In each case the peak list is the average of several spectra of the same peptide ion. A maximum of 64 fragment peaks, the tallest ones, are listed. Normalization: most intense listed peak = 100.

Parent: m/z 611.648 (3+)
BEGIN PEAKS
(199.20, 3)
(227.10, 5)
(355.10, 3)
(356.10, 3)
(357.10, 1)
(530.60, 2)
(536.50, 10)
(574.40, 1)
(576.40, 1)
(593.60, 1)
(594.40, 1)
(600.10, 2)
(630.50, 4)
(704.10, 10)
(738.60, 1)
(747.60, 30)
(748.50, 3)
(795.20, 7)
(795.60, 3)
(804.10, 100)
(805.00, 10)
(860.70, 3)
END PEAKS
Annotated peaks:
804.10	y13++
747.60	y12++
536.50	y13+++
704.10	y11++
227.10	b2
630.50	y10++
860.70	y14++
199.20	a2
574.40	b5
Proposed peptide: LLLSFNQFEDNSHLR
Confidence: strong
Mods: none
Elemental formula: C82H125N23O25
Monoisotopic mass: 1831.9217 Da
Share of listed intensity explained: 82%
Cleavages seen: 5 of 14
Source protein: Intermembrane lipid transfer protein vps1302 (vps1302, O42926)
Position in protein: 851-865
Protein's organism: Schizosaccharomyces pombe

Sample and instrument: The sample comes from Schizosaccharomyces pombe. The data were collected using CID fragmentation. MS2 resolution: low (0.5 m/z tolerance).